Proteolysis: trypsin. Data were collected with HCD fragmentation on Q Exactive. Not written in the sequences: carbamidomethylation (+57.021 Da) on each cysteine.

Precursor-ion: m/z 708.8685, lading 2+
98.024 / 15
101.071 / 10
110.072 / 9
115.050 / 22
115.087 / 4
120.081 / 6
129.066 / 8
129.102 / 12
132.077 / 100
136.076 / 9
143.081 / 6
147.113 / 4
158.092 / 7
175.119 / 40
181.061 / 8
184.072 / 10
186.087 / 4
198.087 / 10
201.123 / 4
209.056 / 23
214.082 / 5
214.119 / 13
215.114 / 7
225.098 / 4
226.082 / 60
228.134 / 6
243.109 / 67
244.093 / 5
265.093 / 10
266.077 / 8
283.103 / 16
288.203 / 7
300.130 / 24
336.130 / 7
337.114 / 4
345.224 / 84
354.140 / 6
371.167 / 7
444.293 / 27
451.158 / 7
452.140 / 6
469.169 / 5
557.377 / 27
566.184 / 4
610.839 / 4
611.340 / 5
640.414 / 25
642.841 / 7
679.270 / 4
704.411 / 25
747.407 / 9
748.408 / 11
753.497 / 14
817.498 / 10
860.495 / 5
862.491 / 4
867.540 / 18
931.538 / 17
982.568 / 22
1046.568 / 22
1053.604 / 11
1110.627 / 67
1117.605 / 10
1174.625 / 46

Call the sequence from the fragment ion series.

The precursor m/z of 708.8685 at charge 2+ translates to a neutral mass of 1415.722 Da.

y ladder, read from the C-terminal end, beginning with water plus a proton (19.018):
y1 175.119: +156.101 = R
y2 288.203: +113.084 = L/I
y3 345.224: +57.021 = G
y4 444.293: +99.069 = V
y5 557.377: +113.084 = L/I
y6 704.411: +147.034 = M(+15.99)
y7 817.498: +113.087 = L/I
y8 931.538: +114.040 = N
y9 1046.568: +115.030 = D
y10 1117.605: +71.037 = A
y11 1174.625: +57.020 = G
From: last y ion; to: whole peptide (MH+); difference: 242.10 = a gap that may be N + Q (this step gives no order)

The b series is read from the N-terminus and starts from a proton (1.007):
b2 243.109: +242.102 = a gap that may be N + Q (this step gives no order)
b3 300.130: +57.021 = G
b4 371.167: +71.037 = A

Reading, N- to C-terminus: (242.102 Da)GADNLM[Oxidation]LVGLR (unresolved stretches are given as masses). Any L could be I.

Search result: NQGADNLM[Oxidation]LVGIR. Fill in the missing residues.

242.102 Da is NQ, whose residues add up to 242.102.
The peptide's calculated mass is 1415.719 Da.

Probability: 0.99
Fragment annotation:
175.119 y1
288.203 y2
345.224 y3
444.293 y4
557.377 y5
704.411 y6
817.498 y7
931.538 y8
1046.568 y9
1117.605 y10
1174.625 y11
243.109 b2
300.130 b3
371.167 b4
158.092 y1-NH3
640.414 y6-CH4SO
753.497 y7-CH4SO
867.540 y8-CH4SO
982.568 y9-CH4SO
1053.604 y10-CH4SO
1110.627 y11-CH4SO
642.841 y12-H2O(2+)
225.098 b2-H2O
226.082 b2-NH3
283.103 b3-NH3
354.140 b4-NH3
469.169 b5-NH3
215.114 a2
129.066 internal GA
186.087 internal QG
228.134 internal NL
244.093 internal GAD
101.071 imm. Q